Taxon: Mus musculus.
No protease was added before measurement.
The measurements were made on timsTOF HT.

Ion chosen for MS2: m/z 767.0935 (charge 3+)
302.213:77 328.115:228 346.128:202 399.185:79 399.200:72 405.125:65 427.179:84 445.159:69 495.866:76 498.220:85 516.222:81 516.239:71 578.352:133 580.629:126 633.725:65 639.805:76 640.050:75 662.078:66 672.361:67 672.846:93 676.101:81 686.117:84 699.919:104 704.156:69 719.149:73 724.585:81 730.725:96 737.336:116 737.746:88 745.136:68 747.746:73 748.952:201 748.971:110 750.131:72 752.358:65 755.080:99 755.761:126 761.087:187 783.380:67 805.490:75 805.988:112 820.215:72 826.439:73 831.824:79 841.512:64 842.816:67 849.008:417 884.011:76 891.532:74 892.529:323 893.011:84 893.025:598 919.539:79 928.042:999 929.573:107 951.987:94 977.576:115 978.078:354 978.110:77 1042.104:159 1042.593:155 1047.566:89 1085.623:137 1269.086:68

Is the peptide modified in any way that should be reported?
No modification to report.

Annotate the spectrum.
y_3 302.213
b_3-H2O 328.115
b_3 346.128
b_4-H2O 427.179
b_5-H2O 498.220
b_5 516.222
y_10^2 578.352
y_13^2 748.952
parent-H2O^3 761.087
y_14^2 805.490
y_14^2 isotope 805.988
y_15^2 849.008
y_16-NH3^2 884.011
y_16^2 892.529
y_16^2 isotope 893.025
y_17-NH3^2 919.539
y_17^2 928.042
y_18^2 977.576
y_19^2 1042.104
b_19-NH3^2 1047.566
y_20^2 1085.623

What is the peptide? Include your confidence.
#1 ESEVASSLVLERSLNRVQLLG, 0.99

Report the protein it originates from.
Single-stranded DNA-binding protein, mitochondrial (Ssbp1, Q9CYR0), residues 17 to 37.